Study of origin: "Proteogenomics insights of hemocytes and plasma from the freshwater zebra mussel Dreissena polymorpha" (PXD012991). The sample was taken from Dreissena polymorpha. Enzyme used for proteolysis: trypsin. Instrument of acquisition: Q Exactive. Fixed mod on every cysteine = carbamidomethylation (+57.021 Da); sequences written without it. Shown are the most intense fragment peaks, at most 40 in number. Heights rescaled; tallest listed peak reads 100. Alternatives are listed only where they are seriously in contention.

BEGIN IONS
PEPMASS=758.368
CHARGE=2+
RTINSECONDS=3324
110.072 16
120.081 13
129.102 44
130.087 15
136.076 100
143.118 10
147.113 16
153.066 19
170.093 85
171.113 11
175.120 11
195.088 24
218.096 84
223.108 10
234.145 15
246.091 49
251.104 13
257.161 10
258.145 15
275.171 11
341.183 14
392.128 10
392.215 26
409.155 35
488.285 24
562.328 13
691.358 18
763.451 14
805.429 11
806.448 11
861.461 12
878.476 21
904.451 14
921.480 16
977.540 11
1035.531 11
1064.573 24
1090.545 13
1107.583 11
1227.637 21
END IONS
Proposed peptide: NMYSVDFK[Carbamyl]NVQK (0.45)
Neutral mass: 1514.721 Da
Assignments: immonium F = 120.08, y1-18 = 129.10, y1-17 = 130.09, immonium Y = 136.08, y1 = 147.11, a2 = 218.10, int YS-28 = 223.11, b2 = 246.09, int YS = 251.10, y2-18 = 257.16, y2-17 = 258.15, y2 = 275.17, b3-17 = 392.13, b3 = 409.16, y4 = 488.29, y6 = 806.45, y7-17 = 904.45, y7 = 921.48, y9-17 = 1090.55, y9 = 1107.58